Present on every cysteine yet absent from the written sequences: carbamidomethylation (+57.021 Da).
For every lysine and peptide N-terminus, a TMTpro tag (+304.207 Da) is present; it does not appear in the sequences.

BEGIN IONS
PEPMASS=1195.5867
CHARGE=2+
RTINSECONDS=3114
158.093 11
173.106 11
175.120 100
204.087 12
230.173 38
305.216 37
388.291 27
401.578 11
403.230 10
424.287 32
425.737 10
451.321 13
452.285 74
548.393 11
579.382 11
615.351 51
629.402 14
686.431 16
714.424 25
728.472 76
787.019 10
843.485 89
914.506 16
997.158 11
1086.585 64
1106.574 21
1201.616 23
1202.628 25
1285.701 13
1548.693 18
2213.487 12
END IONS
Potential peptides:
- FYVEACDDGADDVLIIDR (confidence 99%)
PTMs: only the fixed ones | Molecular formula: C98[13C]7H161N23[15N]2O36S | Explained intensity: 64% | Bond coverage: 10 of 17 | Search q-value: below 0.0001 | Source protein: Phosphatidylinositol-3-phosphatase SAC1 (Sacm1l, Q9EP69) | Residues: 18-35 | Protein's organism: Mus musculus | Residues whose order the peaks leave open: E4-A5, C6-D7, G9-D12, I16-D17
Annotated peaks:
| m/z | ion |
|---|---|
| 175.120 | y1 |
| 403.230 | y3 |
| 629.402 | y5 |
| 728.472 | y6 |
| 1086.585 | y10 |
| 1201.616 | y11 |
| 452.285 | b1 |
| 615.351 | b2 |
| 714.424 | b3 |
| 914.506 | b5 |
| 158.093 | y1-17 |
| 424.287 | a1 |
| 686.431 | a3 |
| 305.216 | tag ion |
| 1202.628 | y11 13C |

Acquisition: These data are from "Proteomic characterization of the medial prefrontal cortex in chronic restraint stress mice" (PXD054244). This sample is of Mus musculus origin. Sample conditions: material: medial prefrontal cortex. The protein sample was treated with trypsin for digestion. Mass spectrometer: Orbitrap Fusion Lumos.